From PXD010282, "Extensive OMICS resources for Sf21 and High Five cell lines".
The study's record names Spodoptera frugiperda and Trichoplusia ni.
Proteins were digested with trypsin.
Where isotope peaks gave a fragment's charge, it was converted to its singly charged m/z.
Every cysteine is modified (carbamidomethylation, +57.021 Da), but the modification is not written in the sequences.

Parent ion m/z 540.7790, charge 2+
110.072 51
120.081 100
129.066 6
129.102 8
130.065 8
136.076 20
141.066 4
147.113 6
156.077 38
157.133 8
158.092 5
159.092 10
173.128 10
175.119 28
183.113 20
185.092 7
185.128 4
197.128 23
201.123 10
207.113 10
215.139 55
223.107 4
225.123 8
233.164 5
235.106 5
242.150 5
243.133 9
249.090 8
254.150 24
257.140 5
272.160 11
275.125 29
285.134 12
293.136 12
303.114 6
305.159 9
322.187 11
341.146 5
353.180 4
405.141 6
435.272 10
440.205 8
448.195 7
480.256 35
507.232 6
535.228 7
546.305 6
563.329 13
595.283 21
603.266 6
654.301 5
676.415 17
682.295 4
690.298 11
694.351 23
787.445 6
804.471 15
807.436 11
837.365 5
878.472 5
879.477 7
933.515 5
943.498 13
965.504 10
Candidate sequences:
  M[Oxidation]EQLQLFR (confidence 0.99)
PTMs: oxidation on M1 | Chemical formula: C47H77N13O14S | Theoretical neutral mass: 1079.5434 Da | Precursor error: +0.1 ppm | Share of listed intensity explained: 28%
Peaks accounted for: 120.08 Imm-F, 158.09 y1-17, 175.12 y1, 249.09 a2, 305.16 y2-17, 322.19 y2, 341.15 b3-64, 405.14 b3, 435.27 y3, 546.31 y4-17, 563.33 y4, 676.42 y5, 787.45 y6-17, 804.47 y6, 933.52 y7